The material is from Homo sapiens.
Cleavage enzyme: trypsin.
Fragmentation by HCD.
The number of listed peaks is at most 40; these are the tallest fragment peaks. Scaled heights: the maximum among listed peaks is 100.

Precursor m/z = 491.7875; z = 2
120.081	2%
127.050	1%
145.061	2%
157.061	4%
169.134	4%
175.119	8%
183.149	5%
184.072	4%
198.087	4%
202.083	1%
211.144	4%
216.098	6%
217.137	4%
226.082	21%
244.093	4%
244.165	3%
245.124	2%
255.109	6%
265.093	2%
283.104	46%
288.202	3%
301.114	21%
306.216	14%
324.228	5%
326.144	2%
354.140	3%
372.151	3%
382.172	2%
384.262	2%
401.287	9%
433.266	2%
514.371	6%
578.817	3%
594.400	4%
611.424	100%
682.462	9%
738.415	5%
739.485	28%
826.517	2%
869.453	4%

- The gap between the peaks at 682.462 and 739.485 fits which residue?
  The peaks are 57.023 apart, matching glycine (G) with residue mass 57.021.

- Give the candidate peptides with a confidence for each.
  * (+42.01)-GGSGAPILLR: very strong

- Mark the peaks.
  175.12 (y1) | 288.20 (y2) | 401.29 (y3) | 514.37 (y4) | 611.42 (y5) | 306.22 (y5 2+) | 682.46 (y6) | 739.49 (y7) | 826.52 (y8) | 157.06 (b2) | 244.09 (b3) | 301.11 (b4) | 372.15 (b5) | 384.26 (y3-NH3) | 594.40 (y5-NH3) | 433.27 (y9-H2O 2+) | 226.08 (b3-H2O) | 283.10 (b4-H2O) | 354.14 (b5-H2O) | 216.10 (a3) | 127.05 (int(GS-H2O)) | 145.06 (int(GS)) | 183.15 (int(PI-CO)) | 184.07 (int(GSG-H2O)) | 202.08 (int(GSG)) | 211.14 (int(PI)) | 324.23 (int(PIL))

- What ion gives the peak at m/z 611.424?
  m/z 611.424 represents y5, namely the last 5 residues (PILLR), charge 1+.

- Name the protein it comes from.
  Persulfide dioxygenase ETHE1, mitochondrial (ETHE1, O95571), residues 17 to 26.